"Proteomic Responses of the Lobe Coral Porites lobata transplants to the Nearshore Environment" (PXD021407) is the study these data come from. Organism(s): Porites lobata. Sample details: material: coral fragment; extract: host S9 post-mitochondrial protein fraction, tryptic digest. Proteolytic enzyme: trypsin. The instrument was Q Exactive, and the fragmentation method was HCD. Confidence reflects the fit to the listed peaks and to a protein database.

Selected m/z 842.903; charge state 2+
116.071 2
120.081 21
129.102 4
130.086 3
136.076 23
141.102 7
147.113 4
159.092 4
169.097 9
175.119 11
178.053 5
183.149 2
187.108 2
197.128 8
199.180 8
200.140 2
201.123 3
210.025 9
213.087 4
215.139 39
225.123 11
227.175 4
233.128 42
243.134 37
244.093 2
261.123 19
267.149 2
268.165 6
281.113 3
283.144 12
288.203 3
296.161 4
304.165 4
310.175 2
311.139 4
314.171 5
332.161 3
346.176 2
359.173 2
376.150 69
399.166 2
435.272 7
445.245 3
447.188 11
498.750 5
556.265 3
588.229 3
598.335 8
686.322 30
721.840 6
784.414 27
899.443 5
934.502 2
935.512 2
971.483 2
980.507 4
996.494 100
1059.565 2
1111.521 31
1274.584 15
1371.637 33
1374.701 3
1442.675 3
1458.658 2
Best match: ELAPYDPDWYFIR
Estimated confidence: near certain
Other contenders: -
Chemical formula: C82H109N17O22
Calculated monoisotopic mass: 1683.7933 Da
Explained intensity: 86%
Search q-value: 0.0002
Source protein: CTHRC1 C-terminal domain-containing protein (PLOB_00015624, A0ABN8RAZ3)
Protein positions: 64-76
Organism: Porites lobata
Order taken from the database: E1-L2
Fragment annotation: 175.119 is y(1), 288.203 is y(2), 435.272 is y(3), 598.335 is y(4), 784.414 is y(5), 899.443 is y(6), 996.494 is y(7), 498.750 is y(7)²⁺, 1111.521 is y(8), 556.265 is y(8)²⁺, 1274.584 is y(9), 1371.637 is y(10), 686.322 is y(10)²⁺, 1442.675 is y(11), 721.840 is y(11)²⁺, 243.134 is b(2), 314.171 is b(3), 225.123 is b(2)-H2O, 296.161 is b(3)-H2O, 215.139 is a(2), 141.102 is AP-CO internal, 169.097 is AP internal, 213.087 is DP internal, 233.128 is PY-CO internal, 261.123 is PY internal, 283.144 is YF-CO internal, 311.139 is YF internal, 332.161 is APY internal, 376.150 is PYD internal, 399.166 is PDW internal, 445.245 is LAPY internal, 447.188 is APYD internal, 588.229 is PYDPD internal, 120.081 is imm. F, 136.076 is imm. Y, 159.092 is imm. W